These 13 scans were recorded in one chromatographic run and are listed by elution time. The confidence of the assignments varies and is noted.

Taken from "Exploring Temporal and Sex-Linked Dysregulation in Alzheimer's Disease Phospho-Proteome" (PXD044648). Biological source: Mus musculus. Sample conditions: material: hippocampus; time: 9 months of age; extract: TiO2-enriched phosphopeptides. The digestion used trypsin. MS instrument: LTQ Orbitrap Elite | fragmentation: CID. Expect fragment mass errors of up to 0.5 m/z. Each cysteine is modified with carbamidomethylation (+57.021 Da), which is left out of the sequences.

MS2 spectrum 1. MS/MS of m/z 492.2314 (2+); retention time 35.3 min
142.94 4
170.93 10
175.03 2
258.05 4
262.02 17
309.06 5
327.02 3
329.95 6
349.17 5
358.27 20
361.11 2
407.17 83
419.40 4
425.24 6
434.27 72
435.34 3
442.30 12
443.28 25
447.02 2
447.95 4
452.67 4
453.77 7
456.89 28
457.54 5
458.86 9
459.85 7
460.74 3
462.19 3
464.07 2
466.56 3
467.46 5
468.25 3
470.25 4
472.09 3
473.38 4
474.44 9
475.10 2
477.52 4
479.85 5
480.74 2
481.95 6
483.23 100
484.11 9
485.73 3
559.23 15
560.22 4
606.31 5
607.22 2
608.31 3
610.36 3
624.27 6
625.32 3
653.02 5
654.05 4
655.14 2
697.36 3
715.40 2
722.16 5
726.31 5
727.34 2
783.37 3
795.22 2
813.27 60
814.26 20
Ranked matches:
#1 AVSS[+79.9663]PTVSR (almost certain)
Calculated monoisotopic mass: 982.4485 Da
Peak identities: 483.23 -> precursor-H2O++, 407.17 -> y7++, 813.27 -> y7, 456.89 -> y8++, 443.28 -> precursor-H3PO4++, 358.27 -> y7-H3PO4++, 262.02 -> y2, 559.23 -> y5, 170.93 -> b2, 624.27 -> b7-H3PO4, 722.16 -> b7, 726.31 -> y6, 258.05 -> b3, 142.94 -> a2, 560.22 -> y5 M+1, 462.19 -> y4, 625.32 -> b7-H3PO4 M+1, 327.02 -> b4-H3PO4, 175.03 -> y1, 361.11 -> y3, 727.34 -> y6 M+1, 795.22 -> y7-H2O, 715.40 -> y7-H3PO4

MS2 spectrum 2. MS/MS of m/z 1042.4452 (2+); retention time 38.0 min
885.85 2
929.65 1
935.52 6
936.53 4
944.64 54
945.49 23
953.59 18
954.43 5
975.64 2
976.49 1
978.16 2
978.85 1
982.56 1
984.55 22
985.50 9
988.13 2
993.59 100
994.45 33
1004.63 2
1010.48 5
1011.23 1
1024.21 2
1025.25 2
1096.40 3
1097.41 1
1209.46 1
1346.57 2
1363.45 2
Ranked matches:
#1 SKEEQELHDIHS[+79.9663]T[+79.9663]RSK (about even)
#2 SKEEQELHDIHS[+79.9663]TRS[+79.9663]K (less likely)
#3 SKEEQELHDIHST[+79.9663]RS[+79.9663]K (less likely)
The peaks do not settle the modification site.
Peak identities for the first candidate: 993.59 -> precursor-H3PO4++, 1096.40 -> b9, 1097.41 -> b9 M+1

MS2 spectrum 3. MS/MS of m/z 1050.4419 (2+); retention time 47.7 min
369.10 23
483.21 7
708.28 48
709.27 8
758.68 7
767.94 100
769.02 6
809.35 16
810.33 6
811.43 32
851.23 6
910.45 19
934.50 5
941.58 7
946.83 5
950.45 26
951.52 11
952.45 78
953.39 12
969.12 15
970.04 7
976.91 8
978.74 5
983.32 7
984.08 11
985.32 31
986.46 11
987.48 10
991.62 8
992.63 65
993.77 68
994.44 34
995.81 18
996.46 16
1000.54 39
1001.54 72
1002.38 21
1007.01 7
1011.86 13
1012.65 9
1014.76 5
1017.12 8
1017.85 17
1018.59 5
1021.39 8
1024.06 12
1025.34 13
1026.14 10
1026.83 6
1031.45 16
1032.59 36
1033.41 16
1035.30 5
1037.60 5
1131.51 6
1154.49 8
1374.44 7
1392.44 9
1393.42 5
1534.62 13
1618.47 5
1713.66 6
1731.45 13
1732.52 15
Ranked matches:
#1 [+42.0106]-AS[+79.9663]PTSPGPEGGACTPQNPPR (more likely than not)
#2 [+42.0106]-ASPTS[+79.9663]PGPEGGACTPQNPPR (less likely)
The peaks do not settle the modification site.
Peak identities for the first candidate: 767.94 -> y15++, 1001.54 -> precursor-H3PO4++, 993.77 -> y19++, 708.28 -> y6, 811.43 -> y16++, 985.32 -> b10-H2O, 369.10 -> y3, 910.45 -> y18++, 809.35 -> y7, 1732.52 -> b17 M+1, 1534.62 -> y15, 1731.45 -> b17, 986.46 -> b10-H2O M+1, 1392.44 -> b14, 1154.49 -> y11, 709.27 -> y6 M+1, 758.68 -> y15-H2O++, 483.21 -> y4, 1374.44 -> b14-H2O, 1131.51 -> b12, 1713.66 -> b17-H2O, 810.33 -> y7 M+1, 1393.42 -> b14 M+1

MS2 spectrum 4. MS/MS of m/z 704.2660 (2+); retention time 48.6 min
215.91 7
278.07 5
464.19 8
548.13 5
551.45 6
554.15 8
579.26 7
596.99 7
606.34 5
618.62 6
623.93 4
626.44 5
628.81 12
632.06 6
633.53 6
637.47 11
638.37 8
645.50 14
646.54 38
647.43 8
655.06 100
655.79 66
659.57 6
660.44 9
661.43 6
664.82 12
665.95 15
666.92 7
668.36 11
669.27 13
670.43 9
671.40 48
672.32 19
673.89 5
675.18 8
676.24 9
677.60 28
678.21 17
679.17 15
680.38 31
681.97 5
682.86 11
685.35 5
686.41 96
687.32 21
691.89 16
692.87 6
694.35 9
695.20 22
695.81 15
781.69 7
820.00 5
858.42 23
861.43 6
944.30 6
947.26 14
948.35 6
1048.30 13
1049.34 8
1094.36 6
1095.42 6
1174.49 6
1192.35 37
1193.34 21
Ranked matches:
#1 SQGSTS[+79.9663]NSDWMK (about even)
#2 SQGSTSNS[+79.9663]DWMK (less likely)
The peaks do not settle the modification site.
Peak identities for the first candidate: 655.06 -> precursor-H3PO4++, 1192.35 -> y10, 695.20 -> precursor-H2O++, 1193.34 -> y10 M+1, 947.26 -> y7, 1048.30 -> y8, 464.19 -> y3, 1049.34 -> y8 M+1, 579.26 -> y4, 215.91 -> b2, 948.35 -> y7 M+1, 944.30 -> b9, 1174.49 -> y10-H2O, 1094.36 -> y10-H3PO4, 278.07 -> y2

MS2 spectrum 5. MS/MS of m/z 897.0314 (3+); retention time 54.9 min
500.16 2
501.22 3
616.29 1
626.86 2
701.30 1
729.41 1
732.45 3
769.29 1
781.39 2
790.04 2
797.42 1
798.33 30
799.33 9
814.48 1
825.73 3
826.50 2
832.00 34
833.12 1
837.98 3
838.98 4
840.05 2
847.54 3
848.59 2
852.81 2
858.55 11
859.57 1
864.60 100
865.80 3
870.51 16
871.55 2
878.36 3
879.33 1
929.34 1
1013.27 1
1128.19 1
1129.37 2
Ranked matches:
#1 TGES[+79.9663]ARSEDDAAS[+79.9663]GEHDIQIEGVR (less likely)
#2 T[+79.9663]GESARSEDDAAS[+79.9663]GEHDIQIEGVR (less likely)
#3 TGESARS[+79.9663]EDDAAS[+79.9663]GEHDIQIEGVR (less likely)
The peaks do not settle the modification site.
Peak identities for the first candidate: 864.60 -> precursor-H3PO4+++, 832.00 -> b16-H3PO4++, 870.51 -> a8, 847.54 -> y16-H3PO4++, 732.45 -> y14-H3PO4++

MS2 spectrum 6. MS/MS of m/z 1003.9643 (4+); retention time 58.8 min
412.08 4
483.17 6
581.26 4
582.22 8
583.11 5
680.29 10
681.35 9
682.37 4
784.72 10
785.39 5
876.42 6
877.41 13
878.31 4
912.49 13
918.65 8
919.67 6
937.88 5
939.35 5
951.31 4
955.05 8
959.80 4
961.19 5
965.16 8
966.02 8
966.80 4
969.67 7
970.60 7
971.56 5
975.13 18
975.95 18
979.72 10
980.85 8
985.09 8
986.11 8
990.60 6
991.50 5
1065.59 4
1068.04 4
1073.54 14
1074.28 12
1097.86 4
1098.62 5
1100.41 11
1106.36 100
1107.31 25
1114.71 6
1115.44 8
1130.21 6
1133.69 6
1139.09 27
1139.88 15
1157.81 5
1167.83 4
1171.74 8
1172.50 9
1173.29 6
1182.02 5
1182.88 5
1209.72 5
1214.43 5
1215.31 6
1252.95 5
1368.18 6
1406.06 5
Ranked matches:
#1 QENGAVVPLQAGDGEEGPAPQPHS[+79.9663]PPSTKT[+79.9663]PPANGAPPR (about even)
#2 QENGAVVPLQAGDGEEGPAPQPHS[+79.9663]PPS[+79.9663]TKTPPANGAPPR (less likely)
#3 QENGAVVPLQAGDGEEGPAPQPHS[+79.9663]PPST[+79.9663]KTPPANGAPPR (less likely)
#4 QENGAVVPLQAGDGEEGPAPQPHSPPS[+79.9663]TKT[+79.9663]PPANGAPPR (less likely)
The peaks do not settle the modification site.
Peak identities for the first candidate: 1139.09 -> y33+++, 912.49 -> y26+++, 680.29 -> b7-H2O, 979.72 -> precursor-H3PO4++++, 784.72 -> y15++, 985.09 -> y18++, 582.22 -> b6-NH3, 876.42 -> y9, 483.17 -> b5-NH3, 581.26 -> b6-H2O

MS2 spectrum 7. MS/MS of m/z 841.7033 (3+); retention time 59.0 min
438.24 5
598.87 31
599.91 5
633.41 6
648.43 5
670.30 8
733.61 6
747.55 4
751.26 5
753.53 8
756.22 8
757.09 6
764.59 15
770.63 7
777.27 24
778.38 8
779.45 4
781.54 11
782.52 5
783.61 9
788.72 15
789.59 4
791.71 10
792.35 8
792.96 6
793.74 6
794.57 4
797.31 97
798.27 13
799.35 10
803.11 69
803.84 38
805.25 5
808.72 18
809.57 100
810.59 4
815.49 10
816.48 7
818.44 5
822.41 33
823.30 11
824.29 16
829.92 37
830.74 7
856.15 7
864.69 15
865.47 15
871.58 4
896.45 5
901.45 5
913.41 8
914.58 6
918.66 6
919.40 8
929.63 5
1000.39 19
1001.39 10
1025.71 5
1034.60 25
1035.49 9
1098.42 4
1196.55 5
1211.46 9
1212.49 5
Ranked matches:
#1 EPTKPLES[+79.9663]PTS[+79.9663]PVSNETTSSFK (more likely than not)
#2 EPTKPLESPT[+79.9663]S[+79.9663]PVSNETTSSFK (less likely)
The peaks do not settle the modification site.
Peak identities for the first candidate: 797.31 -> b14-H2O++ or b14-NH3++, 598.87 -> y11++, 1034.60 -> y18++, 777.27 -> b7-H2O, 1000.39 -> y9, 781.54 -> y14++, 1001.39 -> y9 M+1, 753.53 -> b13-H2O++, 778.38 -> b7-H2O M+1, 913.41 -> y8, 670.30 -> y6, 633.41 -> y12-H3PO4++, 914.58 -> y8 M+1, 1196.55 -> y11, 896.45 -> y8-NH3, 648.43 -> b6-H2O, 438.24 -> b4-H2O, 1098.42 -> y19++

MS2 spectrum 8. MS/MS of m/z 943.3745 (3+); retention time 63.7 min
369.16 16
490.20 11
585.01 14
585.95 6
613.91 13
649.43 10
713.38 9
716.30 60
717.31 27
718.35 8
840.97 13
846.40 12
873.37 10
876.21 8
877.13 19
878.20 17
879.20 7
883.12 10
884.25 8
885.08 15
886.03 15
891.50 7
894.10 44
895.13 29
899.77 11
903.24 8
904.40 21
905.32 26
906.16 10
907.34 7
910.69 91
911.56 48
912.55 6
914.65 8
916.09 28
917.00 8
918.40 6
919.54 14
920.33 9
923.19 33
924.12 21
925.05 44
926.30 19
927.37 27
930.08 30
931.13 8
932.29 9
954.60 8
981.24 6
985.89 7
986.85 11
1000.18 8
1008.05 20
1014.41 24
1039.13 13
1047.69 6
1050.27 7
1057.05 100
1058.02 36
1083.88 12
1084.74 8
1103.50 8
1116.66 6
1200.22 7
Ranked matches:
#1 DGEQS[+79.9663]PSEAS[+79.9663]PSAQAGPENIPEPMSR (more likely than not)
Peak identities: 1057.05 -> b20++, 910.69 -> precursor-H3PO4+++, 716.30 -> y6, 1008.05 -> b20-H3PO4++, 840.97 -> y16++, 613.91 -> y11++, 490.20 -> y4, 649.43 -> y12++, 713.38 -> y13++, 1200.22 -> y22++, 1050.27 -> b10-H3PO4, 981.24 -> b9, 1116.66 -> y21++

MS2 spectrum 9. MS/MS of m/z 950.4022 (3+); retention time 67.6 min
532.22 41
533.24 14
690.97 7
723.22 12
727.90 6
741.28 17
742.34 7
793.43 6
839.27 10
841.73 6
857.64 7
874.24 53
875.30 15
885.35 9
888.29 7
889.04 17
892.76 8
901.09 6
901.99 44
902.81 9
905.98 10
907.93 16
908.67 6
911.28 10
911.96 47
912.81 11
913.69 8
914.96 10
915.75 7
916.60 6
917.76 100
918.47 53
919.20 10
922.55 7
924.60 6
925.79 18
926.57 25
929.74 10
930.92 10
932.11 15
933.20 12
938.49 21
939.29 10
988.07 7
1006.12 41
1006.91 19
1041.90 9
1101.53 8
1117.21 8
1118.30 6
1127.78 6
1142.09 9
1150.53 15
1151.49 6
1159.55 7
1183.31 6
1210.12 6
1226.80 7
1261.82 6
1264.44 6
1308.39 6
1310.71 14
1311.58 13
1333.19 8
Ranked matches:
#1 TVS[+79.9663]VEGDAPGSDLSTAVDS[+79.9663]PGSQPPYR (about even)
#2 T[+79.9663]VSVEGDAPGSDLSTAVDS[+79.9663]PGSQPPYR (less likely)
The peaks do not settle the modification site.
Peak identities for the first candidate: 917.76 -> precursor-H3PO4+++, 1006.12 -> y19++, 532.22 -> y4, 925.79 -> b19-H3PO4++, 741.28 -> b8-H3PO4, 1150.53 -> b23-H2O++, 533.24 -> y4 M+1, 839.27 -> b8, 1041.90 -> y20++, 885.35 -> y16++, 742.34 -> b8-H3PO4 M+1, 908.67 -> y18-H3PO4++, 727.90 -> y13++, 1264.44 -> y11-H2O, 1308.39 -> b13, 1127.78 -> y22++

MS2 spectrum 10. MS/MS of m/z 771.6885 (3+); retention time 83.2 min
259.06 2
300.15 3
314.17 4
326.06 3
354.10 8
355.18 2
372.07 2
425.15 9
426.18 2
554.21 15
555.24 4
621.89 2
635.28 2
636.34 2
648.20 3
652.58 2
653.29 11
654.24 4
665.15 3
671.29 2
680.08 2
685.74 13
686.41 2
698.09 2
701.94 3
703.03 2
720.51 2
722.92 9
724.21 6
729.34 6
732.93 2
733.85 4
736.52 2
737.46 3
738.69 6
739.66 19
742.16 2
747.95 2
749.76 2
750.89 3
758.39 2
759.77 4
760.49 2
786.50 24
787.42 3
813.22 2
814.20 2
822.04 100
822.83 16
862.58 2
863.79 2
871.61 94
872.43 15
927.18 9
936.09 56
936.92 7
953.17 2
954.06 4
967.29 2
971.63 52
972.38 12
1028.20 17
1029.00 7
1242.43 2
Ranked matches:
#1 EEIAEVANEIES[+79.9663]LGSTEERK (more likely than not)
#2 EEIAEVANEIESLGS[+79.9663]TEERK (less likely)
The peaks do not settle the modification site.
Peak identities for the first candidate: 822.04 -> y14++, 871.61 -> y15++, 936.09 -> y16++, 971.63 -> y17++, 786.50 -> y13++, 1028.20 -> y18++, 554.21 -> b5-H2O, 685.74 -> y18+++, 653.29 -> b6-H2O or y18-H3PO4+++, 927.18 -> y16-H2O++, 425.15 -> b4-H2O, 722.92 -> y19-H2O+++, 354.10 -> b3-H2O, 729.34 -> y12++, 555.24 -> b5-H2O M+1, 733.85 -> b14-H3PO4++, 665.15 -> y11++, 737.46 -> y13-H3PO4++, 698.09 -> b12++, 426.18 -> b4-H2O M+1, 671.29 -> b6, 259.06 -> b2, 355.18 -> b3-H2O M+1

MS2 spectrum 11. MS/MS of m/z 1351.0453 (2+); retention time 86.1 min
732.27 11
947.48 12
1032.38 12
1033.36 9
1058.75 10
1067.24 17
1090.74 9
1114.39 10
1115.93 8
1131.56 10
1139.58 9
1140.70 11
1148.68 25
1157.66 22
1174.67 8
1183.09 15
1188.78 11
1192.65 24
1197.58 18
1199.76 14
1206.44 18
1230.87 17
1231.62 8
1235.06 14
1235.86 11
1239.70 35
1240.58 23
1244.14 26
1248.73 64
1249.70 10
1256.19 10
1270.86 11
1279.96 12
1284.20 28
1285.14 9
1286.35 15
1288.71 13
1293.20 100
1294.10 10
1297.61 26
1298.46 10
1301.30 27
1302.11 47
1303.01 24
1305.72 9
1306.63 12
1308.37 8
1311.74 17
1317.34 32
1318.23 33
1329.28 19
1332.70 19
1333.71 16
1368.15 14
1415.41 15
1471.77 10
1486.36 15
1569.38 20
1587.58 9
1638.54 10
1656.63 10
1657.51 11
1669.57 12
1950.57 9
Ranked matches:
#1 DKEETEGNES[+79.9663]SEATS[+79.9663]PVNAIYSLA (about even)
#2 DKEETEGNESS[+79.9663]EATS[+79.9663]PVNAIYSLA (about even)
The peaks do not settle the modification site.
Peak identities for the first candidate: 1293.20 -> y23++, 1302.11 -> precursor-H3PO4++, 1318.23 -> b12-H3PO4 M+1, 1317.34 -> b12-H3PO4, 1157.66 -> b21-H3PO4++, 1197.58 -> y11-H2O or b21-H2O++, 1286.35 -> b11, 1486.36 -> b13, 1415.41 -> b12, 1032.38 -> b9, 1669.57 -> y15, 947.48 -> y9, 732.27 -> b6, 1657.51 -> b15-H3PO4 M+1, 1114.39 -> y10, 1656.63 -> b15-H3PO4, 1587.58 -> b14, 1950.57 -> b17, 1033.36 -> b9 M+1

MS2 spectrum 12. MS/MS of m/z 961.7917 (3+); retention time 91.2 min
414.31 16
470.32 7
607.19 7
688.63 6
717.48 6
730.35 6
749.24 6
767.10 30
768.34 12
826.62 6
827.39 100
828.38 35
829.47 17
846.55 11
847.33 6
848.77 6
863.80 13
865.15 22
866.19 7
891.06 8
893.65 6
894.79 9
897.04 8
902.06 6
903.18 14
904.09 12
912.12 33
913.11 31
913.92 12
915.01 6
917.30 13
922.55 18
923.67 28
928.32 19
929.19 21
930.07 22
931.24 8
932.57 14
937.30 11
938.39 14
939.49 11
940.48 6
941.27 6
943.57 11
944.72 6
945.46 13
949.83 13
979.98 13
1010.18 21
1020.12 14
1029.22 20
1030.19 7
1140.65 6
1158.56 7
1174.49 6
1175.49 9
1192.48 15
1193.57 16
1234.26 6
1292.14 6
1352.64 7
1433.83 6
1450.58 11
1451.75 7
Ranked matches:
#1 TEAVS[+79.9663]PTVSQLSAVFENSEPPGALTSGK (highly likely)
Calculated monoisotopic mass: 2882.3587 Da
Peak identities: 827.39 -> y9, 828.38 -> y9 M+1, 912.12 -> b17-H2O++, 767.10 -> y15++, 865.15 -> b8, 1010.18 -> y20++, 929.19 -> precursor-H3PO4+++, 1029.22 -> b19++, 1193.57 -> b11, 414.31 -> y9++, 1020.12 -> b19-H2O++, 938.39 -> y10-H2O, 863.80 -> b16++, 979.98 -> b19-H3PO4++, 1450.58 -> b14, 1175.49 -> b11-H2O, 1158.56 -> y23++, 1352.64 -> b14-H3PO4, 1451.75 -> b14 M+1, 866.19 -> b8 M+1, 730.35 -> y8, 1433.83 -> y14

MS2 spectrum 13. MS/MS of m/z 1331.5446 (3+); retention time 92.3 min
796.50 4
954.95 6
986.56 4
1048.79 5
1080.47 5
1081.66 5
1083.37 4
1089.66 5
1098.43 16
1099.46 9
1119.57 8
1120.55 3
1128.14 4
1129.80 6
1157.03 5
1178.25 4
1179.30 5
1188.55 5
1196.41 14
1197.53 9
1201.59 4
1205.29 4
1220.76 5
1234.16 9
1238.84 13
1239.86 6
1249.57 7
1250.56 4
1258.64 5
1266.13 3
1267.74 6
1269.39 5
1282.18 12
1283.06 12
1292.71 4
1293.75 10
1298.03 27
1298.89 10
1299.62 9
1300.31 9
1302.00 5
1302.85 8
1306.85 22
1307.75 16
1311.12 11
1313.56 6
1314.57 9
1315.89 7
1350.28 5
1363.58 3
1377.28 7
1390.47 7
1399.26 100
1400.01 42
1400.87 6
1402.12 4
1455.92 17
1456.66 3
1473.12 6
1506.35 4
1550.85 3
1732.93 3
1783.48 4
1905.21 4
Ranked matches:
#1 LPQSGS[+79.9663]QSSMIPS[+79.9663]PPEDDEEEDNDEPLLSGFGDVSK (less likely)
#2 LPQS[+79.9663]GSQSSMIPS[+79.9663]PPEDDEEEDNDEPLLSGFGDVSK (less likely)
#3 LPQSGSQS[+79.9663]SMIPS[+79.9663]PPEDDEEEDNDEPLLSGFGDVSK (less likely)
The peaks do not settle the modification site.
Peak identities for the first candidate: 1399.26 -> y25++, 1306.85 -> b23-H2O++ or b23-NH3++, 1455.92 -> y26++, 1098.43 -> b11-H3PO4, 1196.41 -> b11, 1293.75 -> b12, 1099.46 -> b11-H3PO4 M+1, 1197.53 -> b11 M+1, 1119.57 -> y11, 1083.37 -> b10, 796.50 -> y8, 1120.55 -> y11 M+1, 1363.58 -> y13